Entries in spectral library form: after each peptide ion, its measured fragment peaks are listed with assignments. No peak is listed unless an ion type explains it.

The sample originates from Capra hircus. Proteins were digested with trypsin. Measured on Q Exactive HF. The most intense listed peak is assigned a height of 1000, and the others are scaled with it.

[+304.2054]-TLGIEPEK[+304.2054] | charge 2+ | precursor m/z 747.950
1. 1089.63 , 97 y7
2. 1044.58 , 84 b7
3. 976.56 , 184 y6
4. 818.49 , 595 b5
5. 806.45 , 143 y4
6. 800.48 , 90 b5-H2O
7. 790.50 , 99 a5
8. 788.44 , 128 y4-H2O
9. 689.45 , 440 b4
10. 677.41 , 1000 y3
11. 671.44 , 48 b4-H2O
12. 661.45 , 225 a4
13. 580.36 , 76 y2
14. 576.36 , 909 b3
15. 558.35 , 145 b3-H2O
16. 519.34 , 278 b2
17. 501.33 , 161 b2-H2O
18. 491.34 , 141 a2
19. 451.31 , 521 y1
20. 406.26 , 520 b1
21. 378.26 , 54 a1
22. 305.21 , 215 cleaved tag
23. 227.10 , 91 EP internal
24. 199.11 , 54 EP-CO internal
25. 171.11 , 66 LG internal
26. 102.06 , 54 Imm-E
Match probability: 99%

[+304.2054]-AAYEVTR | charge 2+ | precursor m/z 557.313
1. 739.39 , 460 b4
2. 738.38 , 332 y6
3. 667.34 , 136 y5
4. 610.35 , 236 b3
5. 582.35 , 89 a3
6. 504.28 , 153 y4
7. 447.28 , 389 b2
8. 376.25 , 529 b1
9. 375.24 , 447 y3
10. 364.15 , 139 AYE internal
11. 358.21 , 86 y3-NH3
12. 276.17 , 150 y2
13. 259.14 , 342 y2-NH3
14. 175.12 , 1000 y1
15. 158.09 , 216 y1-NH3
16. 136.08 , 590 Imm-Y
17. 112.09 , 209 Imm-R-NH3
18. 102.06 , 155 Imm-E
Match probability: 99%